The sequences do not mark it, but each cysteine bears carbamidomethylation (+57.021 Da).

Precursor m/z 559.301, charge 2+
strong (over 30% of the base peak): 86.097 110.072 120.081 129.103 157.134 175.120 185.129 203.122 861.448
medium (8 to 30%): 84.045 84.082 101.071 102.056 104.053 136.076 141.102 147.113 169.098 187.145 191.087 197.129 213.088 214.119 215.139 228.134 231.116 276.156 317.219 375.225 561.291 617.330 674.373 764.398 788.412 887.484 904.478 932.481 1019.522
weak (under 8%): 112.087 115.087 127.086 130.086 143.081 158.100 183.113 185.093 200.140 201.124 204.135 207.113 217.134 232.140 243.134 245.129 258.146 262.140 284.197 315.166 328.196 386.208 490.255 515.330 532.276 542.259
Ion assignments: 147.113 (y1 +K) | 262.140 (y2 +D) | 375.225 (y3 +L) | 490.255 (y4 +D) | 561.291 (y5 +A) | 674.373 (y6 +L) | 788.412 (y7 +N) | 887.484 (y8 +V) | 231.116 (b2 +MV) | 129.103 (y1-H2O) | 130.086 (y1-NH3) | 203.122 (a2) | 84.082 (imm. K-NH3) | 86.097 (imm. L/I) | 104.053 (imm. M)
Proposed sequence: MVVNLADLDK [99%]
Matched intensity: 36%; Bonds covered: 8 of 9; Protein: Acyl-homoserine lactone acylase QuiP (quiP, A0ABY3Z5H8); Organism: Streptomyces rimosus; Measured neutral mass: 1116.587 Da; Residues the ladder does not order: M1-V2

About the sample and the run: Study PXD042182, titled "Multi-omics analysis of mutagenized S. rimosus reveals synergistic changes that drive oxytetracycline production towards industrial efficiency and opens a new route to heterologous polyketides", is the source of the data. Species sampled: Streptomyces rimosus subsp. rimosus. The sample: material: cells. Digestion of the proteins employed trypsin. Note that the instrument was Q Exactive HF. Fragment m/z values are singly charged equivalents where a charge could be assigned, and as recorded otherwise.